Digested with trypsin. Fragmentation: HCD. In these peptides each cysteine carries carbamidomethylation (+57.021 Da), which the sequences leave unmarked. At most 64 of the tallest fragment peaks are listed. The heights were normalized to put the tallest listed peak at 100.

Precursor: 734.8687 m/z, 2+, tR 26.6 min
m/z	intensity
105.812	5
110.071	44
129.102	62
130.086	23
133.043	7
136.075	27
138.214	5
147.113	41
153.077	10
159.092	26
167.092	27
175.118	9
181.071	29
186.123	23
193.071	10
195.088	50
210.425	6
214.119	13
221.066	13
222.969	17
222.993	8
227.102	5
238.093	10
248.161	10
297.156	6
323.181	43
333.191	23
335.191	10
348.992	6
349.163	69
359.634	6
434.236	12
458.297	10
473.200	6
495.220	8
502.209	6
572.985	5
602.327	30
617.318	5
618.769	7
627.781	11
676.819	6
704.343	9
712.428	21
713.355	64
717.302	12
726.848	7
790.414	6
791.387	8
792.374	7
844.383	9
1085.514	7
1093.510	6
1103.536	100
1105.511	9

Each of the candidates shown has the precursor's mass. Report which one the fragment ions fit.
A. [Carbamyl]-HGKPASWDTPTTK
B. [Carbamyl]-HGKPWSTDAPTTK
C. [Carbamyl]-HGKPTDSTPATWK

Option C. b and y ions that find a matching peak: 5 for A, 5 for B and 8 for C.

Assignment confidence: highly likely
Explained peaks:
y1 147.113
y2 333.191
y3 434.236
y5 602.327
y7 790.414
y10 1103.536
b1 181.071
b2 238.093
y1-H2O 129.102
y1-NH3 130.086
y10-H2O 1085.514
b3-NH3 349.163
a1 153.077
int GK 186.123
int PTDST 502.209
Imm-H 110.071
Imm-W 159.092